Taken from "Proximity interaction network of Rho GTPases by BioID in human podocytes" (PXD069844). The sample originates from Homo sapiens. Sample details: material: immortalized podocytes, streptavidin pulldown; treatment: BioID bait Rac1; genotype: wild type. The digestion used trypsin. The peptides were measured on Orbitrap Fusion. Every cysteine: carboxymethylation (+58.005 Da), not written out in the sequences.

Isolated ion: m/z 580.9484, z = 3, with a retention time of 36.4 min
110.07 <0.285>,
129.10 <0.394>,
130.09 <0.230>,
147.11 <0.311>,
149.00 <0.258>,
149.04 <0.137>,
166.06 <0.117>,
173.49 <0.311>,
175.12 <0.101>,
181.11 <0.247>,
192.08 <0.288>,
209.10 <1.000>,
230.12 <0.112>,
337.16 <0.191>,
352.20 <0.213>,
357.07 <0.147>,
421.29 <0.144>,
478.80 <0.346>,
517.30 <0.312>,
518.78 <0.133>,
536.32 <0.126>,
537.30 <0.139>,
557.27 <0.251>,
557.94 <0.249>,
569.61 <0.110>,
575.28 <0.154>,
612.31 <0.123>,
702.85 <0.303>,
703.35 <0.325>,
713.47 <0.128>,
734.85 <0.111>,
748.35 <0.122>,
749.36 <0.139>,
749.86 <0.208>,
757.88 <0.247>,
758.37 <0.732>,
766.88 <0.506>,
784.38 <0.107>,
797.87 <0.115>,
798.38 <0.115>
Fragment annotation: y1 (147.11) | y6 (713.47) | y7++ (421.29) | y8++ (478.80) | y9++ (536.32) | y12++ (702.85) | y13++ (766.88) | y14+++ (557.27) | b2 (209.10) | b3 (337.16) | b14++ (797.87) | y1-H2O (129.10) | y1-NH3 (130.09) | y13-H2O++ (757.88) | y13-NH3++ (758.37) | a2 (181.11) | parent-NH3+++ (575.28) | immonium H (110.07) | y12++ isotope (703.35)
Assignment: AHQCGDDDKTRPLVK, 0.99
Mods: only the fixed ones
Formula: C71H117N23O26S
Calculated mass: 1739.8261 Da
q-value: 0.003
Protein: Telomerase RNA component interacting RNase (TRIR, Q9BQ61)
Residues the ladder does not order: C4-D6, T10-V14